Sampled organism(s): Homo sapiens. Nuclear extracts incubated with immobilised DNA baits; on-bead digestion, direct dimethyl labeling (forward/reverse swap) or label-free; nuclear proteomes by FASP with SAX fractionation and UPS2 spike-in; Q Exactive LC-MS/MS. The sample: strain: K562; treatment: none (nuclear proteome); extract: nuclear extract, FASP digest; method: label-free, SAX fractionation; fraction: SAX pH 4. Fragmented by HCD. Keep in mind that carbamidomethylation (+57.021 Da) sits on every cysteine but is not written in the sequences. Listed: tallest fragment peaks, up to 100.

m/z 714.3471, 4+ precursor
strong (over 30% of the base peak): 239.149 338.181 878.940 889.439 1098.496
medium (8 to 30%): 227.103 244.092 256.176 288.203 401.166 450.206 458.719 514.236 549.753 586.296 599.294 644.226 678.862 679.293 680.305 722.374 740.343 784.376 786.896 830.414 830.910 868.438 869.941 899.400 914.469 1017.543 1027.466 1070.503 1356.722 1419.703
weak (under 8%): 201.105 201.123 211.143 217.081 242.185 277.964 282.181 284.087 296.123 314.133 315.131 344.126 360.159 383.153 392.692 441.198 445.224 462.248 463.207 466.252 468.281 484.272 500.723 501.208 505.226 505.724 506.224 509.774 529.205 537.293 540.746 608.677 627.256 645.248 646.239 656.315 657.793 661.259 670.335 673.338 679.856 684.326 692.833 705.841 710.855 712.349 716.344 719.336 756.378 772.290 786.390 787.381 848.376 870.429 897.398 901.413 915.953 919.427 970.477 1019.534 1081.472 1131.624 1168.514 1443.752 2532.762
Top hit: VRPMDGQDQAPSESPELKPLPEDYR
Est. probability: 0.99
PTMs: none
Precursor mass error: -0.4 ppm
Intensity explained: 78%
Cleavages seen: 16 of 24
Observed mass: 2853.359 Da
Interpreted peaks:
y15^2 878.940
y7 889.439
y2 338.181
b10 1098.496
b2-NH3 239.149
b8 899.400
b2 256.176
b5 599.294
b7 784.376
y5 679.293
y15^3 586.296
b10^2 549.753
b9^2 514.236
y14^2 iso1 830.910
b9 1027.466
a10 1070.503
y14^2 830.414
y8 1017.543
y11 1356.722
b8^2 450.206
PSES internal 401.166
y16^2 914.469
y12^2 722.374
QD internal 244.092
y11^2 678.862
y13^2 786.896
PE internal 227.103
y15-H2O^2 869.941
y15-NH3^2 870.429
b6 656.315
b7^2 392.692
PSE internal 314.133
b4 484.272
PELK internal 468.281
LK internal 242.185
y7^2 445.224
b10-NH3 1081.472
y12 1443.752
PSE-H2O internal 296.123
b9-NH3^2 505.724
b10-H2O^2 540.746
b8-H2O^2 441.198
b17^2 919.427
b4-H2O 466.252
a7 756.378
b9-H2O^2 505.226
PL internal 211.143
PMDGQ internal 529.205
DQA internal 315.131
PMD internal 344.126
SE internal 217.081